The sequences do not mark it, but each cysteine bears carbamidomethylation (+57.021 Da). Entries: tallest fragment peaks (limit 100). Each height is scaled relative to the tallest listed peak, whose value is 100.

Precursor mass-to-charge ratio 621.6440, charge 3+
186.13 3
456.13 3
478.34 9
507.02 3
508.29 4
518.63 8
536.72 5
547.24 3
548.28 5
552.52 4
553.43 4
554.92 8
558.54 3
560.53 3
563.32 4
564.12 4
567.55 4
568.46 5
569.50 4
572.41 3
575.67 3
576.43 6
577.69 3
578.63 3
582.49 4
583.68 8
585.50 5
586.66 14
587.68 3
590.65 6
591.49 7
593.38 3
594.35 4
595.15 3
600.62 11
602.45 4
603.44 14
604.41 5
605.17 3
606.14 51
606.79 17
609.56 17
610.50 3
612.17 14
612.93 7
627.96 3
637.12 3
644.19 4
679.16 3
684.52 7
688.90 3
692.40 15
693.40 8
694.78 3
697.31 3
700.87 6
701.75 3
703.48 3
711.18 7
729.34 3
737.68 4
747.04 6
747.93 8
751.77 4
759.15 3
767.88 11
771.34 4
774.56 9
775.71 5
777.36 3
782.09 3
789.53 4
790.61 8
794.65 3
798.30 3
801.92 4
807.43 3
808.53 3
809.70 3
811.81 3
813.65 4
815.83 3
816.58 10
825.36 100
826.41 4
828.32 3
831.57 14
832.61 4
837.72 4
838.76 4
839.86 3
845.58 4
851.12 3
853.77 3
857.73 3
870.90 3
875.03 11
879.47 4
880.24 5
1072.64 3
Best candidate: NVDLSK(+8.01)YDEVTIYCK(+8.01) (confident)
PTMs: a heavy SILAC label on K6 and a heavy SILAC label on K15
Precursor error: -0.0 ppm
Share of listed intensity explained: 28%
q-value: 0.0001
Source protein: Uncharacterized protein (NWMN_0677, A0A0H3K7H0)
Protein's organism: Staphylococcus aureus
Order not shown by the fragments: L4-E9, T11-I12, Y13-K15
Fragment ions: 478.34 [y3], 692.40 [y5], 767.88 [y12²⁺], 825.36 [y13²⁺], 875.03 [y14²⁺], 1072.64 [b9], 586.66 [b10²⁺], 774.56 [y6-NH3], 816.58 [y13-H2O²⁺], 775.71 [y6-NH3 iso1]

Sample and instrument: Sampled organism(s): Staphylococcus aureus subsp. aureus str. Newman. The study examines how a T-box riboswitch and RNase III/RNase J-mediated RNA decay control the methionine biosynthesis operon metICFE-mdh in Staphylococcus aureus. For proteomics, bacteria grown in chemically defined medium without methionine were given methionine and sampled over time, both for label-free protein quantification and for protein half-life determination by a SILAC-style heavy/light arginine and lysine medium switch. Digestion was done with trypsin. Which fragmentation method? CID. Low-resolution MS/MS; allow 0.5 m/z on fragment masses.